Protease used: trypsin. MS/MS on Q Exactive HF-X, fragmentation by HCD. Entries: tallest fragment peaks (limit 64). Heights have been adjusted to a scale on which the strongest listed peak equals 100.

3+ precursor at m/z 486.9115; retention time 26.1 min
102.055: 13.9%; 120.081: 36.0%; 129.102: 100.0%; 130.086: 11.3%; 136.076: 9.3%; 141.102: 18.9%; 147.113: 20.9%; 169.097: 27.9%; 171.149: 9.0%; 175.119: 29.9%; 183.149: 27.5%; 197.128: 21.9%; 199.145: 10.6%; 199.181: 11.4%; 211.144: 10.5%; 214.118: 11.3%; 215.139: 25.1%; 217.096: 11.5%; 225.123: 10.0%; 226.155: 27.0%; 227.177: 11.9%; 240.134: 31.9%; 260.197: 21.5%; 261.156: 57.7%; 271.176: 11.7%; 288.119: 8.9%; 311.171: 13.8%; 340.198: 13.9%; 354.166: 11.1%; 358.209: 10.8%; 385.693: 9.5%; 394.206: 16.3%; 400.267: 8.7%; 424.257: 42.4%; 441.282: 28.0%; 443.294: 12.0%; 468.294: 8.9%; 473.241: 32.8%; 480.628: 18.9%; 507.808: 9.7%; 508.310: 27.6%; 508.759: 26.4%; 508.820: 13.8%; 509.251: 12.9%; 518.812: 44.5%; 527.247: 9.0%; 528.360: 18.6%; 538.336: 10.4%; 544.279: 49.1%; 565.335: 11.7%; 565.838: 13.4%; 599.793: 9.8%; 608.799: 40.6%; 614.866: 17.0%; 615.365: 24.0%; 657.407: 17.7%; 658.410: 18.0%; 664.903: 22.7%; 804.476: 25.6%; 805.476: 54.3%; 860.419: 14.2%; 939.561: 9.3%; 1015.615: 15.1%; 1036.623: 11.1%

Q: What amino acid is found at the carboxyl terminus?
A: Arginine [R].

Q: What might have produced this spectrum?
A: ELEAASAPEERTR 99%

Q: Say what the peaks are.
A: 102.055 (a1) | 175.119 (y1) | 215.139 (a2) | 225.123 (b2-H2O) | 354.166 (b3-H2O) | 385.693 (y6-NH3++) | 394.206 (y6++) | 473.241 (y8++) | 508.759 (y9++) | 544.279 (y10++) | 599.793 (y11-H2O++) | 608.799 (y11++)
Probably mixed in: KVVNPLFEKRPK, 3+, precursor 485.63. Ions: 147.113 (y1) | 400.267 (y3) | 441.282 (b4) | 528.360 (y4) | 538.336 (b5) | 657.407 (y5) | 804.476 (y6)